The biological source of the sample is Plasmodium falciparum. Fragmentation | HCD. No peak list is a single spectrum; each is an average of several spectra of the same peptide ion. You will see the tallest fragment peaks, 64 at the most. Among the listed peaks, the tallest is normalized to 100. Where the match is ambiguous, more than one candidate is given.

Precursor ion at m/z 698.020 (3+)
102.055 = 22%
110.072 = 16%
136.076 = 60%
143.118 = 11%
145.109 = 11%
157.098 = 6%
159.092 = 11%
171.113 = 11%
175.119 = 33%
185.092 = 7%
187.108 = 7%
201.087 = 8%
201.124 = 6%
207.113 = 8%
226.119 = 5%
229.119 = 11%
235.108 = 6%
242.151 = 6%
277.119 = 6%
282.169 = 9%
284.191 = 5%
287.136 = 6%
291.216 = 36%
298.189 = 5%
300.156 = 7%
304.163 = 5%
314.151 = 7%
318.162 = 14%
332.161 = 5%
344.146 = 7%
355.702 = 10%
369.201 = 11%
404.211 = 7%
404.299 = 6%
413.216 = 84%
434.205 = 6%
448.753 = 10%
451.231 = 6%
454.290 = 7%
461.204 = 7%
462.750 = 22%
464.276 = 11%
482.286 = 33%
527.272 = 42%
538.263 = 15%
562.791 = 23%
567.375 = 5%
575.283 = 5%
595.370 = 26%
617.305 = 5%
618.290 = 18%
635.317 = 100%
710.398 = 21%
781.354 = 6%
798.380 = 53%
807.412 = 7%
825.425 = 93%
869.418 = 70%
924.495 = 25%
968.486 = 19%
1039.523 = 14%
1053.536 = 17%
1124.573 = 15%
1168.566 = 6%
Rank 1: (itraq4)-HSLIDDVEAVAYPSFER
Chance of being right: 0.99
PTMs: an iTRAQ 4-plex tag on the N-terminus
Chemical formula: C91[13C]3H142N23[15N]O30
Matched intensity: 93%
Bonds covered: 16 of 16
Stretches of unproven order: none
Fragment matches:
102.06  imm. E
110.07  imm. H
136.08  imm. Y
143.12  int(AV-CO)
145.11  whole tag
157.10  int(PS-CO)
171.11  int(AV)
175.12  y1
185.09  int(PS)
201.09  int(EA)
201.12  int(SL)
207.11  int(AY-CO)
226.12  y3^2
229.12  int(ID)
235.11  int(AY)
242.15  int(AVA)
277.12  int(FE)
282.17  b1
287.14  y2-NH3
298.19  b4^2
300.16  int(VEA)
304.16  y2
318.16  y5^2
332.16  int(AYP)
344.15  int(IDD)
355.70  b5^2
369.20  b2
404.21  b6-H2O^2
413.22  b6^2
434.21  y3-NH3
451.23  y3
454.29  a3
461.20  int(PSFE)
462.75  b7^2
464.28  b3-H2O
482.29  b3
527.27  b8^2
538.26  y4
562.79  b9^2
567.38  a4
575.28  y15^3
595.37  b4
617.31  y5-H2O
618.29  y5-NH3
635.32  y5
710.40  b5
781.35  y6-NH3
798.38  y6
807.41  b6-H2O
825.43  b6
869.42  y7
924.50  b7
968.49  y8
1039.52  y9
1053.54  b8
1124.57  b9
1168.57  y10